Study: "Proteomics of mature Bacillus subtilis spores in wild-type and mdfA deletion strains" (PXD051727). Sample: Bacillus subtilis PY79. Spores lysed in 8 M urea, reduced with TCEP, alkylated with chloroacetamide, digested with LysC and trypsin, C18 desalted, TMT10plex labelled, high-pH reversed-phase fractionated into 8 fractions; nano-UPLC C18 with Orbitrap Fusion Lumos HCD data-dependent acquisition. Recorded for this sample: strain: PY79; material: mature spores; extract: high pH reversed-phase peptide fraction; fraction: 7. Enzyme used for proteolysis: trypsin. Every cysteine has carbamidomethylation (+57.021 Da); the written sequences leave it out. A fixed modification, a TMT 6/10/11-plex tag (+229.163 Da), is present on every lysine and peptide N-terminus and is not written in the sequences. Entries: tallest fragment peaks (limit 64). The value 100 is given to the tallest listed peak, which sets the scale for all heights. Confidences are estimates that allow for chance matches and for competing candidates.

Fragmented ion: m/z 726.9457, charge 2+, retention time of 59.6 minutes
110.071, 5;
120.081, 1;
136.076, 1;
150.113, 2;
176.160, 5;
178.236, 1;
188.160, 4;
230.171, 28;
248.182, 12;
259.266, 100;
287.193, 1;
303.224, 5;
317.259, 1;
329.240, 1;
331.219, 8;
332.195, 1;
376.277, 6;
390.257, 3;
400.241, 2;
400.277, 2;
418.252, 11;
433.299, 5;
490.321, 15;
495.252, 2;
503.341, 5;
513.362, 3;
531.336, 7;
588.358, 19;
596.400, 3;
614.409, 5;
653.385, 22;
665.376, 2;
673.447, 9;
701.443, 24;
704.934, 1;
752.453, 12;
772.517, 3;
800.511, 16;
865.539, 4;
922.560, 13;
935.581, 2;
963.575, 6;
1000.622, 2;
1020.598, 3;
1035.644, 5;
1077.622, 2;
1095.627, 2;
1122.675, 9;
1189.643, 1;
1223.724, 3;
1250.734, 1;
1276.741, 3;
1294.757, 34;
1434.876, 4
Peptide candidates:
1) TSLGLVYGGK, near certain
Molecular formula: C61[13C]8H115N13[15N]2O18
Error: +1.0 ppm
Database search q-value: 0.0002
Order not shown by the fragments: none
Interpreted peaks: {"136.076": "imm. Y", "230.171": "tag ion", "303.224": "a1", "331.219": "b1", "376.277": "y1", "390.257": "a2", "400.241": "b2-H2O", "418.252": "b2", "433.299": "y2", "490.321": "y3", "503.341": "a3", "531.336": "b3", "588.358": "b4", "653.385": "y4", "673.447": "a5", "701.443": "b5", "752.453": "y5", "772.517": "a6", "800.511": "b6", "865.539": "y6", "922.560": "y7", "935.581": "a7", "963.575": "b7", "1020.598": "b8", "1035.644": "y8", "1077.622": "b9", "1122.675": "y9"}